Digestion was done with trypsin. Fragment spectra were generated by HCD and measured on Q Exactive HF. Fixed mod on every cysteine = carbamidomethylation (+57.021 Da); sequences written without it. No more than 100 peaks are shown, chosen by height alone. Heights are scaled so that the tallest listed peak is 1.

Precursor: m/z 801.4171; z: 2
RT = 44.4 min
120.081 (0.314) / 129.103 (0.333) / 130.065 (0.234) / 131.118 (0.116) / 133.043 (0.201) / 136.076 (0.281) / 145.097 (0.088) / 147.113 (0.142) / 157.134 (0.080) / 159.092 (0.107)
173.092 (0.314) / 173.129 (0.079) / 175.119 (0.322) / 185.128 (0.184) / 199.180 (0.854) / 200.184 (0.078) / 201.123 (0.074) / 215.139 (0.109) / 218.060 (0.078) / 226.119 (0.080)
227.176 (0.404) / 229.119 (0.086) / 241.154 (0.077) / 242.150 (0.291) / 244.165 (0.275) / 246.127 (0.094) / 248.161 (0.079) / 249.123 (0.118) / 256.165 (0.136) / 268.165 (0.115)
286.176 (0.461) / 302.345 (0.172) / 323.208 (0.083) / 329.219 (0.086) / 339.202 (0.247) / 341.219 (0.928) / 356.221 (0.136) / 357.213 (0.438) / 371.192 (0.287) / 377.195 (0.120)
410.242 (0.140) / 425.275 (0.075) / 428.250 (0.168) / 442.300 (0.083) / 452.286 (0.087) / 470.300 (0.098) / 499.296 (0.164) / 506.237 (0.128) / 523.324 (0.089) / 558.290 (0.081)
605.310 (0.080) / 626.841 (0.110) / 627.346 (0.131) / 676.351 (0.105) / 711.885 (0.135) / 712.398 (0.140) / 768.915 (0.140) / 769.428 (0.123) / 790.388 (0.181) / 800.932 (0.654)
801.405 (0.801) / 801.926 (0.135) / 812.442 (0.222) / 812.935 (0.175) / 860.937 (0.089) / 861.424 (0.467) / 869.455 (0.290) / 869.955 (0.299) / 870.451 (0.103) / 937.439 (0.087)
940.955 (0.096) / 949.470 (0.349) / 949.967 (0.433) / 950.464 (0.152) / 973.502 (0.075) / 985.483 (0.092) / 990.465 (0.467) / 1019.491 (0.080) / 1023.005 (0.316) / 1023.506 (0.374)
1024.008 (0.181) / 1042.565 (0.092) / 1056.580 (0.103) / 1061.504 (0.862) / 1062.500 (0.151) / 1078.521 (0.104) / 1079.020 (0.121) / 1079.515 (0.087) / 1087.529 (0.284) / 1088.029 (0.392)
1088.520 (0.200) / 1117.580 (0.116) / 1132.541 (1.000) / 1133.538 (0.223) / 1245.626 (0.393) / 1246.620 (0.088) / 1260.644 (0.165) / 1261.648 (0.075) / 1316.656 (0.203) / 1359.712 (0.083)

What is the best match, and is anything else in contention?
  TALALAAEANAVEAMR [99%]

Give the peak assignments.
145.097 a2; 173.092 b2; 175.119 y1; 256.165 int. ALA; 268.165 b3-18; 286.176 b3; 329.219 a4; 339.202 b4-18; 357.213 b4; 371.192 int. AVEA; 377.195 y3; 442.300 a5; 452.286 b5-18; 470.300 b5; 506.237 y4; 523.324 b6-18; 605.310 y5; 676.351 y6; 790.388 y7; 861.424 y8; 990.465 y9; 1061.504 y10; 1062.500 y10 13C; 1132.541 y11; 1133.538 y11 13C; 1245.626 y12; 1246.620 y12 13C; 1316.656 y13

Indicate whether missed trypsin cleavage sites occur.
No, none.

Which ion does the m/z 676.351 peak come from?
The peak at m/z 676.351 comes from y6, that is, the last 6 residues (AVEAMR), charge 1+.